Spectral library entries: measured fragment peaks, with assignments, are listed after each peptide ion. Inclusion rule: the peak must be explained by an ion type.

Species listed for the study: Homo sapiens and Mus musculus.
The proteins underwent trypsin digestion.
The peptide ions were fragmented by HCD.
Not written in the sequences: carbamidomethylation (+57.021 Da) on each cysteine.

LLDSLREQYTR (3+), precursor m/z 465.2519
mz=112.09 int=11 "imm. R-NH3"
mz=136.08 int=38 "imm. Y"
mz=158.09 int=15 "y1-NH3"
mz=173.13 int=19 "internal-SL-CO"
mz=175.12 int=74 "y1"
mz=199.18 int=303 "a2"
mz=201.12 int=20 "internal-SL"
mz=227.18 int=55 "b2"
mz=259.14 int=24 "y2-NH3"
mz=422.20 int=12 "y3-NH3"
mz=439.23 int=16 "y3"
mz=472.25 int=11 "internal-DSLR"
mz=474.75 int=22 "y7-NH3(2+)"
mz=483.26 int=25 "y7(2+)"
mz=518.27 int=16 "y8-NH3(2+)"
mz=526.78 int=384 "y8(2+)"
mz=567.28 int=25 "y4"
mz=575.28 int=33 "y9-H2O(2+)"
mz=575.78 int=52 "y9-NH3(2+)"
mz=584.29 int=999 "y9(2+)"
mz=631.83 int=22 "y10-H2O(2+)"
mz=632.32 int=27 "y10-NH3(2+)"
mz=640.83 int=519 "y10(2+)"
mz=696.33 int=50 "y5"
mz=835.40 int=41 "y6-NH3"
mz=948.48 int=17 "y7-NH3"
ID confidence: near certain, 99%

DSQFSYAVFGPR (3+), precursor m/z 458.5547
mz=120.08 int=896 "imm. F"
mz=136.08 int=470 "imm. Y"
mz=143.12 int=91 "internal-AV-CO"
mz=155.08 int=93 "internal-GP"
mz=171.11 int=106 "internal-AV"
mz=175.07 int=113 "a2"
mz=175.12 int=327 "y1"
mz=185.06 int=88 "b2-H2O"
mz=203.07 int=78 "b2"
mz=216.10 int=104 "internal-SQ"
mz=238.63 int=106 "y4(2+)"
mz=255.15 int=61 "y2-NH3"
mz=272.17 int=130 "y2"
mz=302.15 int=146 "internal-FGP"
mz=312.17 int=93 "y3-NH3"
mz=313.12 int=94 "b3-H2O"
mz=329.19 int=447 "y3"
mz=331.13 int=61 "b3"
mz=476.26 int=999 "y4"
mz=575.33 int=313 "y5"
mz=646.37 int=184 "y6"
mz=710.27 int=84 "b6-H2O"
mz=896.46 int=78 "y8"
ID confidence: near certain, 99%